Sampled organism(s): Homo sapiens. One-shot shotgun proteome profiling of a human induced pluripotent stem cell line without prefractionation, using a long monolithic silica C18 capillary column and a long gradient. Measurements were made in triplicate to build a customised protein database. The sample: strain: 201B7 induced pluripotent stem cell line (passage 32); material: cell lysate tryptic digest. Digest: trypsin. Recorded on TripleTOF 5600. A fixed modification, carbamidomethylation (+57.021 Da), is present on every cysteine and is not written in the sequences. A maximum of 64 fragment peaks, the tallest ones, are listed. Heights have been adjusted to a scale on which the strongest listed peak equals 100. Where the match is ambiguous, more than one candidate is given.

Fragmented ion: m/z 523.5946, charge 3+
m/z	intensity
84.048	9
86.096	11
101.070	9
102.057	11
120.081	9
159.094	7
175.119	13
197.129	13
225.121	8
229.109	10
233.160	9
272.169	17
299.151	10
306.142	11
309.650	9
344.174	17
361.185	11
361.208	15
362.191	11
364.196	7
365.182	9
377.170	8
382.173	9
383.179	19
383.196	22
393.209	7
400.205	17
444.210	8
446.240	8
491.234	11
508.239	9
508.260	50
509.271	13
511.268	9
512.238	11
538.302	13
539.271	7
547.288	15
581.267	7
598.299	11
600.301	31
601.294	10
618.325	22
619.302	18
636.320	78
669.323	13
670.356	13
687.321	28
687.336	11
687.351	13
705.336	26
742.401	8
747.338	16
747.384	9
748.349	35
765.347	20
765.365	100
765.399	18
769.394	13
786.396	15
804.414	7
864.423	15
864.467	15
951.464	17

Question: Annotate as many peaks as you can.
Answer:
175.119,y1 +R
508.260,y3 +FW
636.320,y4 +Q
765.365,y5 +E
864.423,y6 +V
951.464,y7 +S
547.288,b5
618.325,b6 +A
804.414,b8 +SV
344.174,y2-NH3
491.234,y3-NH3
619.302,y4-NH3
748.349,y5-NH3
225.121,b2-NH3
383.196,b4-NH3
601.294,b6-NH3
687.351,b7-H2O
101.070,a1
306.142,GTF internal
444.210,SVEQ internal
86.096,Imm-L/I
120.081,Imm-F
159.094,Imm-W

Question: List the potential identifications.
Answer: QIGTFASVEQFWR
Estimated confidence: confident, 99%

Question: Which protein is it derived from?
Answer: Eukaryotic translation initiation factor 4E type 2 (EIF4E2, O60573), residues 84 to 96.